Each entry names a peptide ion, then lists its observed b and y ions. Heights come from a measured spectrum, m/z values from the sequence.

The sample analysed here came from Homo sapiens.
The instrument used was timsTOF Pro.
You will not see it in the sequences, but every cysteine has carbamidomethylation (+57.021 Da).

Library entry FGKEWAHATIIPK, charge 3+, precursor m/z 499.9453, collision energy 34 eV
244.166: I = 141 = y2
428.709: I = 725 = b7^2+
462.235: I = 366 = b4
464.227: I = 999 = b8^2+
514.751: I = 929 = b9^2+
571.293: I = 63 = b10^2+
642.419: I = 549 = y6
648.314: I = 668 = b5
719.351: I = 668 = b6
779.477: I = 310 = y7

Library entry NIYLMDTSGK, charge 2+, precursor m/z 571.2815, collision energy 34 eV
291.166: I = 163 = y3
391.198: I = 179 = b3
392.214: I = 116 = y4
507.241: I = 193 = y5
638.281: I = 321 = y6
751.365: I = 697 = y7
914.429: I = 999 = y8
1027.513: I = 95 = y9

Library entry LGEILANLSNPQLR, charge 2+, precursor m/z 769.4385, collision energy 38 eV
300.155: I = 693 = b3
413.239: I = 263 = b4
416.262: I = 310 = y3
513.314: I = 344 = y4
526.324: I = 327 = b5
597.361: I = 413 = b6
627.357: I = 431 = y5
711.404: I = 254 = b7
714.389: I = 814 = y6
824.488: I = 400 = b8
827.473: I = 469 = y7
941.516: I = 405 = y8
1012.553: I = 999 = y9
1025.563: I = 258 = b10
1125.637: I = 301 = y10
1238.722: I = 151 = y11

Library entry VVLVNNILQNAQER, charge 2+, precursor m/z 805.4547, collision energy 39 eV
304.162: I = 581 = y2
312.228: I = 455 = b3
411.297: I = 492 = b4
432.220: I = 611 = y3
503.257: I = 619 = y4
525.340: I = 485 = b5
617.300: I = 567 = y5
639.382: I = 306 = b6
745.359: I = 999 = y6
752.466: I = 507 = b7
858.443: I = 716 = y7
865.551: I = 515 = b8
971.527: I = 365 = y8
1085.570: I = 604 = y9
1178.689: I = 820 = b11
1199.613: I = 783 = y10
1298.681: I = 626 = y11
1411.765: I = 231 = y12

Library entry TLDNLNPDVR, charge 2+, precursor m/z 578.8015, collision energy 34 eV
274.187: I = 841 = y2
330.166: I = 999 = b3
444.209: I = 376 = b4
486.267: I = 870 = y4
557.293: I = 930 = b5
600.310: I = 959 = y5
713.394: I = 623 = y6
827.437: I = 435 = y7
942.464: I = 682 = y8
1055.548: I = 475 = y9

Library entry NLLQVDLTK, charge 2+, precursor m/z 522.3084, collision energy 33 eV
341.218: I = 927 = b3
361.245: I = 659 = y3
476.271: I = 247 = y4
575.340: I = 999 = y5
703.398: I = 741 = y6
816.483: I = 628 = y7